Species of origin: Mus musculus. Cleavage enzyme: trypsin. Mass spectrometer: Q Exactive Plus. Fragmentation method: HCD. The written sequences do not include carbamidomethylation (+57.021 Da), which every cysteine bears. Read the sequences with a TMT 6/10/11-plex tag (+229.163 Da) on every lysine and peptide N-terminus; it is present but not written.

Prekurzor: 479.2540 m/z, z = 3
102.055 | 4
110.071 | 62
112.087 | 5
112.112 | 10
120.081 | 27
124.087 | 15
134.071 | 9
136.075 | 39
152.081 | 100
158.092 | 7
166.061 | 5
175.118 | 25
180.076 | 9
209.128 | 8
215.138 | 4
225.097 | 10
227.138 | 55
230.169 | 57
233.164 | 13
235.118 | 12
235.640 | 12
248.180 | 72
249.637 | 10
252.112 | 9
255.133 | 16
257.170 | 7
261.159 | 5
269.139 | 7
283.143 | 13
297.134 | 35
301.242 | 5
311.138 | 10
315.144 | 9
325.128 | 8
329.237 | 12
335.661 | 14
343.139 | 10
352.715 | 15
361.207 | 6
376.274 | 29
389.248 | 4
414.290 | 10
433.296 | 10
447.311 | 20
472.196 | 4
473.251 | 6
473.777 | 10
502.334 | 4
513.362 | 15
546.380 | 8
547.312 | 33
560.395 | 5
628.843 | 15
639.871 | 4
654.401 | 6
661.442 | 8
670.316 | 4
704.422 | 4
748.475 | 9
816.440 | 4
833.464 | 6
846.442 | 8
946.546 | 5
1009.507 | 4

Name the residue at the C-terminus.
That is arginine (R).

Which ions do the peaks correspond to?
110.071 immonium H | 230.169 intact tag | 136.075 immonium Y | 175.118 y1 | 335.661 b4^2 | 249.637 b2^2 | 158.092 y1-NH3 | 361.207 b1 | 473.251 prec-H2O^3 | 112.087 immonium R-NH3 | 502.334 y4 | 670.316 b4 | 389.248 y3

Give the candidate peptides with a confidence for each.
MHGDYTLTLR, 0.99

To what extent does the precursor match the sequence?
The deviation from the calculated m/z of 479.2570 is -6.3 ppm.

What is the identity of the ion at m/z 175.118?
The ion y1 gives the peak at m/z 175.118; it corresponds to the last residue (R), charge 1+.

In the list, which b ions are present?
b1, b2 and b4.